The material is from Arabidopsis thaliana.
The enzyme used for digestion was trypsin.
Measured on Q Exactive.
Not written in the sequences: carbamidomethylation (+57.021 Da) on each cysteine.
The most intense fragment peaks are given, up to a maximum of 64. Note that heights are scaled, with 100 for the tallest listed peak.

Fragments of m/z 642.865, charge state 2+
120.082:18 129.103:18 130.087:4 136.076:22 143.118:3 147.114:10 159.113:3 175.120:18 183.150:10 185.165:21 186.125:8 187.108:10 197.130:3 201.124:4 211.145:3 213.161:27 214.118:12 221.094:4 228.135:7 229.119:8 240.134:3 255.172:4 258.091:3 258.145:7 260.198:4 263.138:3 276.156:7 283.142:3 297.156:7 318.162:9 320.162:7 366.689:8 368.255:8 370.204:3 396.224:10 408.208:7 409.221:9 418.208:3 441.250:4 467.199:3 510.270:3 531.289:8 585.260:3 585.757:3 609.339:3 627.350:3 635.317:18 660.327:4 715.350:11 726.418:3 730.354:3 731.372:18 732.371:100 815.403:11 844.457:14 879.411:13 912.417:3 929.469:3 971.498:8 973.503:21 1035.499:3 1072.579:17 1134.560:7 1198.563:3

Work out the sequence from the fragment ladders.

The precursor ion at m/z 642.865 carries charge 2+, so its neutral mass is 1283.715 Da.

From the C-terminus, the y series, with water plus one proton (19.018) as its origin:
y1 175.120: +156.102 = R
y3 418.208: +243.088 = tentatively D + Q, or E + N, or G + W, order unknown
y4 531.289: +113.081 = L/I
y5 660.327: +129.038 = E
y6 731.372: +71.045 = A
y7 844.457: +113.085 = L/I
y8 973.503: +129.046 = E
y9 1072.579: +99.076 = V
Between the last y ion and the whole peptide (MH+): 212.14 = tentatively L/I + V, order unknown

What the steps support is <gap 212.14>VELAEL<gap 243.088>R; they leave the rest open. Leu and Ile weigh the same, so both are written L.

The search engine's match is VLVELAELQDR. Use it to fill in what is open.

The gap of 212.14 is VL, calculated 212.152.
The gap of 243.088 is QD, calculated 243.086.
The whole peptide comes to 1283.709 Da, against 1283.715 measured.

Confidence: 99%
Peak labels:
175.120 y1
418.208 y3
531.289 y4
660.327 y5
731.372 y6
844.457 y7
973.503 y8
1072.579 y9
213.161 b2
185.165 a2